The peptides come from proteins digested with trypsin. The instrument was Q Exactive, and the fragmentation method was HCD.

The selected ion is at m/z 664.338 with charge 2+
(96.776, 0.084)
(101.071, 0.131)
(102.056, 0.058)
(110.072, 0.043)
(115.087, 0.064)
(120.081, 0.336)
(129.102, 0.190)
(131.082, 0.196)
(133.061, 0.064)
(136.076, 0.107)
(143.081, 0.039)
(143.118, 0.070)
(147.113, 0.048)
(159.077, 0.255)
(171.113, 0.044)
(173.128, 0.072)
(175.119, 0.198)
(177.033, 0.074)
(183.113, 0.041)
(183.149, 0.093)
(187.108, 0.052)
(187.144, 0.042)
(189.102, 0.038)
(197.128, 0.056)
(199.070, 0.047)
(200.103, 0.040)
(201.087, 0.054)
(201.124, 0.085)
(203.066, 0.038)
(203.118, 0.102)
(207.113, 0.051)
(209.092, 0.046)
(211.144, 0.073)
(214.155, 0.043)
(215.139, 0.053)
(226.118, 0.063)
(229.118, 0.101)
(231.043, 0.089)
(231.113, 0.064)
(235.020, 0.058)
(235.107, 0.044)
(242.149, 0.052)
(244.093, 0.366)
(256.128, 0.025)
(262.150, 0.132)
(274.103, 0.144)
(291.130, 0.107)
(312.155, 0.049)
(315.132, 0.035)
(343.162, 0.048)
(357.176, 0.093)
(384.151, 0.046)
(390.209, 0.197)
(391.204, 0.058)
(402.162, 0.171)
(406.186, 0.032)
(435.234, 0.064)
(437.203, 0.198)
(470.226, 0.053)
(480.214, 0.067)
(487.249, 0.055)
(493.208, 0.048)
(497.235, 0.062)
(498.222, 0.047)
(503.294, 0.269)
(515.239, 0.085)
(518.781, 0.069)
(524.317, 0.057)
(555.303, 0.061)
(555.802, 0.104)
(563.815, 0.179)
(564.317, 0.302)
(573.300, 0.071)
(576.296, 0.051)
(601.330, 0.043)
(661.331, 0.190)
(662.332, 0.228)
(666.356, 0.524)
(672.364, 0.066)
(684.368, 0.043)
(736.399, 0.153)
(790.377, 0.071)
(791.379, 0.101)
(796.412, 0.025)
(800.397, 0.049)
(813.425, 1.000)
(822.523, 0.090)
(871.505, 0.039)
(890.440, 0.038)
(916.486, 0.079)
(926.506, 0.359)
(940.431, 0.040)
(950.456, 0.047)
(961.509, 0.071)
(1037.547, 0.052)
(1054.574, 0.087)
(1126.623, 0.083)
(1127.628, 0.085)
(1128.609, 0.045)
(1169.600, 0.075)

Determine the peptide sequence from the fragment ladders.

Precursor neutral mass is 1326.661 Da (m/z 664.338, charge state 2+).

The y-ion series, read from the C-terminus, with a start of 19.018 (water plus a proton):
y1 175.119: +156.101 = R
y2 262.150: +87.031 = S
y3 390.209: +128.059 = Q
y4 503.294: +113.085 = L/I
y5 666.356: +163.062 = Y
y6 813.425: +147.069 = F
y7 926.506: +113.081 = L/I
y8 1054.574: +128.068 = Q
y9 1169.600: +115.026 = D
Final y -> MH+: 158.07 = a gap consistent with A + S, or G + T

The b-ion series, read from the N-terminus, with a start of 1.007 (one proton):
b2 159.077: +158.070 = a gap consistent with A + S, or G + T
b3 274.103: +115.026 = D
b4 402.162: +128.059 = Q

Partial sequence: (158.070 Da)DQLFYLQSR. Leu and Ile weigh the same, so both are written L.

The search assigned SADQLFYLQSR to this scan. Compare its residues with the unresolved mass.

- SA: calculated 158.069, observed 158.070
Whole peptide: calculated 1326.657 Da, measured 1326.661.

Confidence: firm, 99%
Assigned peaks: [(101.071, "Q immonium"), (120.081, "F immonium"), (131.082, "a2"), (136.076, "Y immonium"), (159.077, "b2"), (175.119, "y1"), (214.155, "internal-QL-CO"), (242.149, "internal-QL"), (244.093, "internal-DQ"), (262.150, "y2"), (274.103, "b3"), (315.132, "internal-ADQ"), (357.176, "internal-DQL"), (384.151, "b4-H2O"), (390.209, "y3"), (402.162, "b4"), (497.235, "b5-H2O"), (498.222, "b5-NH3"), (503.294, "y4"), (518.781, "y8-H2O²⁺"), (576.296, "y9-H2O²⁺"), (666.356, "y5"), (813.425, "y6"), (926.506, "y7"), (1037.547, "y8-NH3"), (1054.574, "y8"), (1169.600, "y9")]